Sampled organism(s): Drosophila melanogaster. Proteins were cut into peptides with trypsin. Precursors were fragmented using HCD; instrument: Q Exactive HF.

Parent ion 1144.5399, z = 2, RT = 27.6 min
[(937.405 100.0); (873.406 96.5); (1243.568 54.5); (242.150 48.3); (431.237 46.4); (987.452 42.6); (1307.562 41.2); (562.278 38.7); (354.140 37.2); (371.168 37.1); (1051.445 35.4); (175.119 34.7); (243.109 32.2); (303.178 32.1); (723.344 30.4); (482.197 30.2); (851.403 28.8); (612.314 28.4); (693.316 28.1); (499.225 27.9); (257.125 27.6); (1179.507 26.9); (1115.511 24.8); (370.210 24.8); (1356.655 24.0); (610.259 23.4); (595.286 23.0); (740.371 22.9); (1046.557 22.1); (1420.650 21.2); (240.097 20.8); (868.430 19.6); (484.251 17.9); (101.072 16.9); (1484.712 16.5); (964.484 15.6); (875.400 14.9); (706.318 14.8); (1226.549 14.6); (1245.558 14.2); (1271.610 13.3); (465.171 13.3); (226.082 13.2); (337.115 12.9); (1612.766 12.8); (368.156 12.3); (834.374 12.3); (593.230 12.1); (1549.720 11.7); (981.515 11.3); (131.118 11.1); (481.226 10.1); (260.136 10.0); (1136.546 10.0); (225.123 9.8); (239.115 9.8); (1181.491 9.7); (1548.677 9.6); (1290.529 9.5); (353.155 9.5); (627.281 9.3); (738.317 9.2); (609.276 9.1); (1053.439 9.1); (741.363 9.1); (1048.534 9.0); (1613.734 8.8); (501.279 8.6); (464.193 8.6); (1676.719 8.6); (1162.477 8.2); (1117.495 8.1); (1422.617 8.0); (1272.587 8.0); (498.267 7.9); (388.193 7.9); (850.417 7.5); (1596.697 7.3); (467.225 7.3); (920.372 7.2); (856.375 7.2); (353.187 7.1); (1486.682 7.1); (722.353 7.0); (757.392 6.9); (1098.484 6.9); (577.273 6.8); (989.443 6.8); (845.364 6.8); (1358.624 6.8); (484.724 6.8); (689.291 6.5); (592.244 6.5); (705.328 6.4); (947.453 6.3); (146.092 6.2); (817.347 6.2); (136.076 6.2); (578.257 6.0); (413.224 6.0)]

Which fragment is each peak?
imm(Q)	101.072
y1	175.119
b2-NH3	225.123
b2	242.150
internal QN	243.109
internal QQ	257.125
y2	303.178
b3-NH3	353.187
b3	370.210
internal QQN	371.168
y3-H2O	413.224
y3	431.237
b4-NH3	467.225
b4	484.251
internal QQQI	498.267
internal QQNQ	499.225
y4	562.278
b5-NH3	595.286
b5	612.314
y5	693.316
b6-H2O	722.353
b6-NH3	723.344
b6	740.371
b7-H2O	850.417
b7-NH3	851.403
b7	868.430
y7-CH4SO	873.406
y7-NH3	920.372
y7	937.405
b8-NH3	964.484
b8	981.515
y8-CH4SO	987.452
y8	1051.445
y9-CH4SO	1115.511
y9-NH3	1162.477
y9	1179.507
y10-CH4SO	1243.568
y10-NH3	1290.529
y10	1307.562
y11-CH4SO	1356.655
y11	1420.650
y12-CH4SO	1484.712
y13-CH4SO	1612.766

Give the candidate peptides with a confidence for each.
{"IQQNQQQIQQNPM[Oxidation]MMQQR": 0.90, "IQQNQQQIQQNPMM[Oxidation]MQQR": 0.05}

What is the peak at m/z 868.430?
That's b7 at m/z 868.430, in other words the first 7 residues (IQQNQQQ), charge 1+.

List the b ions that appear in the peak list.
b2, b3, b4, b5, b6, b7 and b8.